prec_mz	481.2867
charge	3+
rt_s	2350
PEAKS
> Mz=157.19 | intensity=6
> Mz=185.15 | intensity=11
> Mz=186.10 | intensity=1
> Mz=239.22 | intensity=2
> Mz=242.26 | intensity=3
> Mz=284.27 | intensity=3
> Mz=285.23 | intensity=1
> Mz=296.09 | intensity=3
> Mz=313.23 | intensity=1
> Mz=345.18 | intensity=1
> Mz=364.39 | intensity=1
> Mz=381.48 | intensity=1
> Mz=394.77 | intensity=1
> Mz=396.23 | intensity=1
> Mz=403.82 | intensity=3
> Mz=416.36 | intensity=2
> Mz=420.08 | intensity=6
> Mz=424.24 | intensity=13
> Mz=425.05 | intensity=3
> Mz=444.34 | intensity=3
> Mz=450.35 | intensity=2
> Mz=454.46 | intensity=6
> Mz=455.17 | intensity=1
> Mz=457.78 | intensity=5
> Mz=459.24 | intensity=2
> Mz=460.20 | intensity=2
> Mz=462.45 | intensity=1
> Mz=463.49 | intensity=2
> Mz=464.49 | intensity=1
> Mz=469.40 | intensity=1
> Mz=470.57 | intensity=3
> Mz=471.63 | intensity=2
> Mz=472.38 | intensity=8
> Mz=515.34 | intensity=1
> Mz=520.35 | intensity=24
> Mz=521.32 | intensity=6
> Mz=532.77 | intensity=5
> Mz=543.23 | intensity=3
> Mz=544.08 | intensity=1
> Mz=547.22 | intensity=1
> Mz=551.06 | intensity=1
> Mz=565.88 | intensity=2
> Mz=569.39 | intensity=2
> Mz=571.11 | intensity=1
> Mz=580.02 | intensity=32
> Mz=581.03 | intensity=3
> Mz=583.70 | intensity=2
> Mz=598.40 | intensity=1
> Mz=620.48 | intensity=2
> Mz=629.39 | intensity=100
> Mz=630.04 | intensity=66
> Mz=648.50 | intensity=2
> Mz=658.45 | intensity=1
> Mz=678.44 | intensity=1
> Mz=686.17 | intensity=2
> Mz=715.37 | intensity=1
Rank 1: ALVGKEEGDVVVVK
Estimated probability: 0.99
Runners-up: nothing close
Modified residues: none | Calculated monoisotopic mass: 1440.8188 Da | Share of listed intensity explained: 42% | Bond coverage: 3 of 13 | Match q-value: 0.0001
Assignments: {"629.39": "y12++", "580.02": "y11++", "185.15": "b2+", "157.19": "a2+", "444.34": "y4+", "284.27": "b3+"}

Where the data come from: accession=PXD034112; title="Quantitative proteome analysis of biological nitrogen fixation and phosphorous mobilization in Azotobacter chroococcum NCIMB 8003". Label-free quantitative proteomics of the free-living diazotroph Azotobacter chroococcum grown under nitrogen-fixing (diazotrophic) and/or phosphorus-mobilizing conditions. Cells were sampled at matched growth and consumption rates to compare proteome changes between conditions. The dataset was later reanalysed to test how statistical methods affect functional enrichment. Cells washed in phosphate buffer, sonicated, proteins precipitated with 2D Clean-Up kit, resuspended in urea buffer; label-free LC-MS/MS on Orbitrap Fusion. Sample details: organism: Azotobacter chroococcum; strain: NCIMB 8003; material: cells. The protein sample was treated with trypsin for digestion. Acquired on Orbitrap Fusion with CID. Low-resolution MS/MS; allow 0.5 m/z on fragment masses.